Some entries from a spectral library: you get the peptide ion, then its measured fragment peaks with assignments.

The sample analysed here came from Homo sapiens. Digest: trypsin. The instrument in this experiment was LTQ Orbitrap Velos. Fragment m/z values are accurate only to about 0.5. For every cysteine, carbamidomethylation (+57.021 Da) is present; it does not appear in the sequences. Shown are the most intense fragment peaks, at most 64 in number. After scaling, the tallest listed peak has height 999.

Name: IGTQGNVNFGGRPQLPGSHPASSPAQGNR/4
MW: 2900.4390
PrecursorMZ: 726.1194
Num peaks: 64
269.18 26
382.23 27 b4-H2O
492.68 104 y15+++ or y10++
493.37 42
592.53 27
619.75 44
625.02 36
628.25 36
633.68 38
638.87 50
642.40 69
652.16 44
653.27 36
654.08 54
657.71 66
658.40 145
664.12 34
670.64 96
675.01 196
679.26 920
681.15 28
682.11 63
683.85 172
685.11 26
686.02 25
689.15 32
689.97 51
690.63 610
693.66 134
696.27 61
698.99 49
699.67 24
700.97 39
706.56 85
707.23 67
710.86 134
712.91 91
713.84 67
717.50 67
739.26 28
744.50 31
745.12 221 y22+++
760.08 28
777.97 203 y23+++
809.87 34
810.55 26
816.14 404 y8 or y24+++
829.05 57
835.04 999 y25+++
850.78 45
851.49 34
865.71 26
872.08 147
873.34 36
874.50 24
877.70 236 y26+++
911.33 76
924.52 36
930.39 192 y28+++
950.59 94 b19-H2O++
959.63 126 b19++
984.40 120 y10
985.45 51 y10 isotope
986.50 29
Match confidence: 99%